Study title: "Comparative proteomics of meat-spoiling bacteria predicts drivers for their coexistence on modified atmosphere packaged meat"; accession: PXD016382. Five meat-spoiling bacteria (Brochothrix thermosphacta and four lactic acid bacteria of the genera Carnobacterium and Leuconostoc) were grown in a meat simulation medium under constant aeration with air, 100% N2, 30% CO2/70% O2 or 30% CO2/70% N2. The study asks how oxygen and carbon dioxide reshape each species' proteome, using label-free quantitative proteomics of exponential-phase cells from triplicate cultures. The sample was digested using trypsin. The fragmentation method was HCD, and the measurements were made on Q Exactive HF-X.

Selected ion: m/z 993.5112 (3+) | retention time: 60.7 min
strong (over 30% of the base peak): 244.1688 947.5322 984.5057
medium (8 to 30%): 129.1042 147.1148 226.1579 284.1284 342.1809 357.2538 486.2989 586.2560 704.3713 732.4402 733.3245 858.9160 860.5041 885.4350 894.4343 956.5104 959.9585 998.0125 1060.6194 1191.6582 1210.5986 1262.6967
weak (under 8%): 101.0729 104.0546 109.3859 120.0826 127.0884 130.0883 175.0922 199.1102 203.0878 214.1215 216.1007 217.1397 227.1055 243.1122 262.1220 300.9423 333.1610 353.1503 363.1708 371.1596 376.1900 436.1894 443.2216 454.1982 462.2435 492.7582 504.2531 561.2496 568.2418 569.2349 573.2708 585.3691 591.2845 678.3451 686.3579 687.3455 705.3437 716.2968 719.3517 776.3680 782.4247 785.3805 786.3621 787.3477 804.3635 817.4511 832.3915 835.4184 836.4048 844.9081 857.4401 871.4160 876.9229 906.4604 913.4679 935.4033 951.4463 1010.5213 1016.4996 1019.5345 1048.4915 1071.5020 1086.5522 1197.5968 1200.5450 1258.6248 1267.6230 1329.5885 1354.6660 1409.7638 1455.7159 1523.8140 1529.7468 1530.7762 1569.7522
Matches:
  AMSDRPQVVPEGSTNFAMISQFVEIPK, probability 0.99
Modified residues: none | Calculated monoisotopic mass: 2977.4678 Da | Error: +14.8 ppm | Matched intensity: 77% | Backbone bonds with an ion: 21 of 26 | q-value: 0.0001 | Taxon: Carnobacterium maltaromaticum | Stretches of unproven order: A1-M2, S3-R5, P6-Q7, P10-E11
Labelled peaks: 101.07 [imm. Q]; 104.05 [imm. M]; 120.08 [imm. F]; 129.10 [y1-18]; 130.09 [y1-17]; 147.11 [y1]; 175.09 [a2]; 199.11 [PE-28 internal]; 203.09 [b2]; 216.10 [TN internal]; 226.16 [y2-18]; 227.11 [PE internal]; 244.17 [y2]; 262.12 [a3]; 284.13 [PEG internal]; 333.16 [NFA internal]; 357.25 [y3]; 363.17 [TNF internal]; 371.16 [PEGS internal]; 376.19 [FVE internal]; 443.22 [b8^2]; 462.24 [SQFV internal]; 486.30 [y4]; 492.76 [b9^2]; 504.25 [QFVE internal]; 561.25 [b5]; 585.37 [y5]; 586.26 [PEGSTN internal]; 719.35 [b14-18^2]; 732.44 [y6]; 776.37 [b15-18^2]; 785.38 [b15^2]; 786.36 [b7]; 857.44 [a8]; 858.92 [b16^2]; 860.50 [y7]; 885.44 [b8]; 894.43 [b17^2]; 947.53 [y8]; 951.45 [b18-17^2]; 956.51 [a9]; 959.96 [b18^2]; 984.51 [b9]; 998.01 [y18^2]; 1016.50 [b19^2]; 1060.62 [y9]; 1191.66 [y10]; 1210.60 [b11]; 1262.70 [y11]; 1267.62 [b12]; 1354.67 [b13]; 1409.76 [y12]; 1455.72 [b14]; 1523.81 [y13]; 1569.75 [b15]
Further peaks fit a co-eluting peptide: EDLTSLEEAEAYDMLMK, charge 2, m/z 994.46; its peaks: 871.42 [y7]; 1071.50 [y9]; 1200.55 [y10]; 1329.59 [y11]